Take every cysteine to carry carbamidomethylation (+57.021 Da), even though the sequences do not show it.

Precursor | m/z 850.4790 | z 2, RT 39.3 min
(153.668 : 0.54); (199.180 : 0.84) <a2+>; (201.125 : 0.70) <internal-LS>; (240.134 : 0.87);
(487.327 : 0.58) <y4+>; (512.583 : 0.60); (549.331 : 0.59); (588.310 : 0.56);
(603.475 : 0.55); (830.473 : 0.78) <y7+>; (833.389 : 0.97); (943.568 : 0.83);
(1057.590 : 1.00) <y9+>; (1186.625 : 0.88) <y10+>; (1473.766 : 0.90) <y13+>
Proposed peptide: LLSSLENIEVDNILK [0.90]
Modified residues: none
Cleavages seen: 5 of 14
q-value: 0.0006
Observed mass: 1698.943 Da
Order taken from the database: S3-L5, N7-I8, E9-D11, N12-K15

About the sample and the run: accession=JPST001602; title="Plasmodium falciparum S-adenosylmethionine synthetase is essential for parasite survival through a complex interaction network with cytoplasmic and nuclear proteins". The sample: organism: Plasmodium falciparum; strain: NF54; extract: streptavidin pull-down of biotinylated proteins; method: nanoLC-MS/MS Orbitrap Exploris 480 DDA positive mode. The digest was prepared with trypsin. The technique used to fragment the peptides was HCD.